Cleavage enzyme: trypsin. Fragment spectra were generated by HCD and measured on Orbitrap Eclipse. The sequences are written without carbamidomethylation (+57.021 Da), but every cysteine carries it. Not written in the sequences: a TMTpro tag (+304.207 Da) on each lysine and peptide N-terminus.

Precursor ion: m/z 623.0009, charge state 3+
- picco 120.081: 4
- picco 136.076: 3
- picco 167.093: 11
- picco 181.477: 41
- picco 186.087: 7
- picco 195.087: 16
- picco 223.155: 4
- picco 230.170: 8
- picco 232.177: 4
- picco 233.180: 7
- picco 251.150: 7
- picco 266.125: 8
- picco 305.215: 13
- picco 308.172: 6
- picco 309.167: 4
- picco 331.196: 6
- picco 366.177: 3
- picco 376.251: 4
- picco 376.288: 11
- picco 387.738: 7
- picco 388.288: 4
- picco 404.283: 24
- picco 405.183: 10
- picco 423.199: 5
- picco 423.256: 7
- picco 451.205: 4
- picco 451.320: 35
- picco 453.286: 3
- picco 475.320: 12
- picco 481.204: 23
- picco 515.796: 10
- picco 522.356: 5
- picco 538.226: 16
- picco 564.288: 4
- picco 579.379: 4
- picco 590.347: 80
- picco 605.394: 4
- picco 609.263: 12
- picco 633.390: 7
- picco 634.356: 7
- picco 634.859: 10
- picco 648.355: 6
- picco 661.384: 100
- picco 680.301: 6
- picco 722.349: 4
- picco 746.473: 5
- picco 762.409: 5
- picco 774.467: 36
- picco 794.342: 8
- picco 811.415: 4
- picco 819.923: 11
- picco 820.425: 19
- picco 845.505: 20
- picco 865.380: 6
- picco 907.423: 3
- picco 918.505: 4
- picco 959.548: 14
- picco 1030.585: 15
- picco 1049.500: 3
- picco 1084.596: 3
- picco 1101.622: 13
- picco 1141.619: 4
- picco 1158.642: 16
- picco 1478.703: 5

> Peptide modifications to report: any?
No, there is none to report.

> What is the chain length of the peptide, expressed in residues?
It has 16 residues.

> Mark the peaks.
404.28: b1 +V, 475.32: b2 +A, 590.35: b3 +D, 661.38: b4 +A, 774.47: b5 +L, 845.51: b6 +A, 959.55: b7 +N, 1030.59: b8 +A, 1101.62: b9 +A, 1158.64: b10 +G, 648.36: b11^2+ +H, 762.41: b13^2+ +LD, 819.92: b14^2+ +D, 1084.60: b9-NH3, 1141.62: b10-NH3, 811.42: b14-NH3^2+, 376.29: a1, 633.39: a4, 746.47: a5, 167.09: int(GH-CO), 186.09: int(AN), 195.09: int(GH), 223.16: int(HL-CO), 251.15: int(HL), 266.13: int(AGH), 308.17: int(GHL), 366.18: int(HLD), 423.20: int(GHLD), 481.20: int(HLDD), 305.22: intact tag, 820.43: b14^2+ M+1

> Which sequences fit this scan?
VADALANAAGHLDDLP [confident]

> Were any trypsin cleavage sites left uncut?
None present.